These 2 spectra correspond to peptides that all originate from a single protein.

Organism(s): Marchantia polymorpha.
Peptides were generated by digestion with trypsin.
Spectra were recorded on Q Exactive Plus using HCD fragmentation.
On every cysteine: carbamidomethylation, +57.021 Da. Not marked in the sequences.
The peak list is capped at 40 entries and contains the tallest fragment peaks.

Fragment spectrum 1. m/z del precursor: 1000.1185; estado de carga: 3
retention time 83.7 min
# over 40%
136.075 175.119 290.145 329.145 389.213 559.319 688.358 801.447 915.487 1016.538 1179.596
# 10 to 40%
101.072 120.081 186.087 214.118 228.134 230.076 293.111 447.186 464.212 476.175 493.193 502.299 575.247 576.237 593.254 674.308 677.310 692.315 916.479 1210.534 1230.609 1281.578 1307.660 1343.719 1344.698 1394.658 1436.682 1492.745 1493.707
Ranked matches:
1) VNDYTVDSM(+15.99)TSNYGQQYTNLEGLVDR 99%
Matched peaks:
* 175.12 = y1
* 290.15 = y2
* 389.21 = y3
* 502.30 = y4
* 559.32 = y5
* 688.36 = y6
* 801.45 = y7
* 915.49 = y8
* 1016.54 = y9
* 1179.60 = y10
* 1307.66 = y11
* 1492.75 = y13
* 214.12 = b2
* 329.15 = b3
* 593.25 = b5
* 692.32 = b6
* 575.25 = b5-18
* 576.24 = b5-17
* 674.31 = b6-18
* 186.09 = internal GQ
* 228.13 = internal NL
* 230.08 = internal ND
* 101.07 = imm Q
* 136.08 = imm Y

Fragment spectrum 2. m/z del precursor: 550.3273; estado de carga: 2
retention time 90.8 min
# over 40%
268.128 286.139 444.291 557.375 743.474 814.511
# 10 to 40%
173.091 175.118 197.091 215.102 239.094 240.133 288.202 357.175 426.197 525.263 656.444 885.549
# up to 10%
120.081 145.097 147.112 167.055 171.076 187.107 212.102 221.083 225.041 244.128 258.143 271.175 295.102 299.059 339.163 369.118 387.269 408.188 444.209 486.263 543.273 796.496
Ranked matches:
1) (+42.01)-ATAASVLGVLR 99%
Matched peaks:
* 175.12 = y1
* 288.20 = y2
* 387.27 = y3
* 444.29 = y4
* 557.38 = y5
* 656.44 = y6
* 743.47 = y7
* 814.51 = y8
* 885.55 = y9
* 215.10 = b2
* 286.14 = b3
* 357.18 = b4
* 444.21 = b5
* 543.27 = b6
* 271.18 = y2-17
* 796.50 = y8-18
* 197.09 = b2-18
* 268.13 = b3-18
* 339.16 = b4-18
* 426.20 = b5-18
* 525.26 = b6-18
* 187.11 = a2
* 258.14 = a3
* 145.10 = internal TA-28
* 173.09 = internal TA
* 244.13 = internal TAA

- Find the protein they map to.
  Uncharacterized protein (AXG93_4193s1450, A0A176W3Z4).

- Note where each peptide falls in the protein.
  ATAASVLGVLR (2-12), VNDYTVDSMTSNYGQQYTNLEGLVDR (123-148).

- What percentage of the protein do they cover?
  37 of 306 residues; coverage 12%.